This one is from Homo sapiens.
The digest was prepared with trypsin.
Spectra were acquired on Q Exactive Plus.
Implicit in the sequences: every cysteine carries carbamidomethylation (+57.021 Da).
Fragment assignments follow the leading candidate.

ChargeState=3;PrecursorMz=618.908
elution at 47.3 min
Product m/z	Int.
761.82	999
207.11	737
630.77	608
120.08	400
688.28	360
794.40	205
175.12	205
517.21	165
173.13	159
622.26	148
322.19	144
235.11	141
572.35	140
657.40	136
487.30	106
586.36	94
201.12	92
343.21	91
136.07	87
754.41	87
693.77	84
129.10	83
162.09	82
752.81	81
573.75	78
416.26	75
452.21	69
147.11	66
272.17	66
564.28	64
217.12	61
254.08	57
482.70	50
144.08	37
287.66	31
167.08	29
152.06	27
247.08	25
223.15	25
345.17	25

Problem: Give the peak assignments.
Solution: 175.12 is y1 +R, 287.66 is y4 2+ +NRE, 345.17 is y5 2+ +D, 482.70 is y7 2+ +CD, 235.11 is b2 +SF, 517.21 is y8-H3PO4 2+, 573.75 is y9-H3PO4 2+, 630.77 is y10-H3PO4 2+, 688.28 is y11-H3PO4 2+, 761.82 is y12-H3PO4 2+, 207.11 is a2, 120.08 is F immonium

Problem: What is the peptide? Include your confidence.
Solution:
#1 SFFDNIS(+79.97)CDDNRER (near certain, 99%)

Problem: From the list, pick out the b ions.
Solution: b2.

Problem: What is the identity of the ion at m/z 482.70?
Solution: Ion: y7 2+. m/z: 482.70. Corresponds to the last 7 residues (CDDNRER), charge 2+.

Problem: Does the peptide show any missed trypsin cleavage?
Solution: Uncut after R12; total 1.

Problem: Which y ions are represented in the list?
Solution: y1, y4, y5 and y7.